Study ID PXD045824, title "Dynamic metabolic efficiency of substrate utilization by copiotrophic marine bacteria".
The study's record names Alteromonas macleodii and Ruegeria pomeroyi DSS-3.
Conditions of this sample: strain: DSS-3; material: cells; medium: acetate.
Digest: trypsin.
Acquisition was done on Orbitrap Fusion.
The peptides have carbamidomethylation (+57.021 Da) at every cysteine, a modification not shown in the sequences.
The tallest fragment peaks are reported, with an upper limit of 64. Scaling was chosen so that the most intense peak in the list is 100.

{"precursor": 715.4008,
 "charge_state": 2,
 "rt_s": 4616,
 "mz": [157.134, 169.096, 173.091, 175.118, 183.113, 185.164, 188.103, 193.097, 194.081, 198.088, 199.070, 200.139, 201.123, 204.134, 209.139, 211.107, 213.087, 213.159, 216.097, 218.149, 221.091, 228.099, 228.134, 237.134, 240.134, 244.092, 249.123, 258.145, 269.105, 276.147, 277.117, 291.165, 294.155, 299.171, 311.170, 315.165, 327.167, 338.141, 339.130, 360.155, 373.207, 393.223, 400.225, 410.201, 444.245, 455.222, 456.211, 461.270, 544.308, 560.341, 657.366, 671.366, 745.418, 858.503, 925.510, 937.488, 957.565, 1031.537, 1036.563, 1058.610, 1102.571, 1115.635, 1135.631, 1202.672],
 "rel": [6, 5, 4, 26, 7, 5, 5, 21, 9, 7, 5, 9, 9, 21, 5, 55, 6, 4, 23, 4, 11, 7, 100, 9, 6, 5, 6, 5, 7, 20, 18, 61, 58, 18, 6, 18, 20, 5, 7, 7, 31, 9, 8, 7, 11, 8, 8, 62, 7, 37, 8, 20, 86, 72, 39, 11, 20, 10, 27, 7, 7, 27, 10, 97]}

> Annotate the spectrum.
204.13 (y_2 +GK); 291.17 (y_3 +S); 461.27 (y_5 +GI); 560.34 (y_6 +V); 745.42 (y_8 +GQ); 858.50 (y_9 +L); 957.57 (y_10 +V); 1058.61 (y_11 +T); 1115.64 (y_12 +G); 1202.67 (y_13 +S); 228.13 (b_2 +VQ); 315.17 (b_3 +S); 444.25 (y_5-NH3); 671.37 (y_7-NH3); 211.11 (b_2-NH3); 455.22 (b_5-H2O); 456.21 (b_5-NH3); 200.14 (a_2); 183.11 (int TV-H2O); 185.16 (int VL-CO); 188.10 (int QS-CO); 198.09 (int QS-H2O); 201.12 (int TV); 213.16 (int VL); 216.10 (int QS); 240.13 (int GTV-H2O); 258.15 (int GTV); 299.17 (int LGQ)

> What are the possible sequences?
VQSGTVLGQVGISGK (firm)
Probably co-isolated: GVHVVTVNEYLAK [z=2] - 218.15 (y_2); 294.16 (b_3); 393.22 (b_4); 1036.56 (y_9); 1135.63 (y_10)